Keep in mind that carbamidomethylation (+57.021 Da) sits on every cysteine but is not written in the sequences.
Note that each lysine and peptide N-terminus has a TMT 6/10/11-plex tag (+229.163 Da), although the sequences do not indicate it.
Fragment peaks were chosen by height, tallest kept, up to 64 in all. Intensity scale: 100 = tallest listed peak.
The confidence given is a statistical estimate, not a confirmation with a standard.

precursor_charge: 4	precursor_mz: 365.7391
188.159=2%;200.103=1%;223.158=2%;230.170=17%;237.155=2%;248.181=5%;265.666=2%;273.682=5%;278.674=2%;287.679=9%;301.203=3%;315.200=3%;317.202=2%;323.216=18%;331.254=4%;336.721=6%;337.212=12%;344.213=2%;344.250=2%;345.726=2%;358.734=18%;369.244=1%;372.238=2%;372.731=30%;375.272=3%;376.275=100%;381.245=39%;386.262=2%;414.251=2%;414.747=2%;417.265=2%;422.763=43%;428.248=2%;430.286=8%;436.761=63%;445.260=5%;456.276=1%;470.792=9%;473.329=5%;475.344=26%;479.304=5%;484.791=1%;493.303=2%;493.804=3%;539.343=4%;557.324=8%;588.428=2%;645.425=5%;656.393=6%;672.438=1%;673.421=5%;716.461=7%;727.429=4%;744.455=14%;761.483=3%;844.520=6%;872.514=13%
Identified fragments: 376.275 (y1), 475.344 (y2), 588.428 (y3), 237.155 (b2(2+)), 287.679 (b3(2+)), 673.421 (b4), 337.212 (b4(2+)), 744.455 (b5), 372.731 (b5(2+)), 872.514 (b6), 436.761 (b6(2+)), 493.303 (b7(2+)), 456.276 (b2-NH3), 557.324 (b3-NH3), 278.674 (b3-H2O(2+)), 656.393 (b4-NH3), 727.429 (b5-NH3), 428.248 (b6-NH3(2+)), 484.791 (b7-NH3(2+)), 645.425 (a4), 716.461 (a5), 844.520 (a6), 200.103 (AQ internal), 230.170 (intact tag), 493.804 (b7(2+)+i)
Peptide: RSTVAQLVK (very high, 99%)
Precursor mass error: -1.0 ppm
Explained intensity: 62%
Bonds covered: 7 of 8
Source protein: ATP synthase F(1) complex subunit alpha, mitochondrial (ATP5F1A, P25705)
Position in protein: 253-261
Species: Homo sapiens
Neutral mass: 1458.927 Da
Residues whose order the peaks leave open: R1-S2

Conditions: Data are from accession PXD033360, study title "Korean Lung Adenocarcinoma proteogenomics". Sample source (organism): Homo sapiens. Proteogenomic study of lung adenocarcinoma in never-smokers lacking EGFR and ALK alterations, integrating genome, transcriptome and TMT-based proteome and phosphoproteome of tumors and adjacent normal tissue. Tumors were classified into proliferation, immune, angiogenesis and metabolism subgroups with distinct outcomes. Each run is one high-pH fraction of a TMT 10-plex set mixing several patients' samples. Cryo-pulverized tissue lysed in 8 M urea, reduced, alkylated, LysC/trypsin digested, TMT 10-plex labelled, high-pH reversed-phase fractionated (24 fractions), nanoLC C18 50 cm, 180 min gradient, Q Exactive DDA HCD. Digestion protease: trypsin. These are HCD spectra acquired on Q Exactive.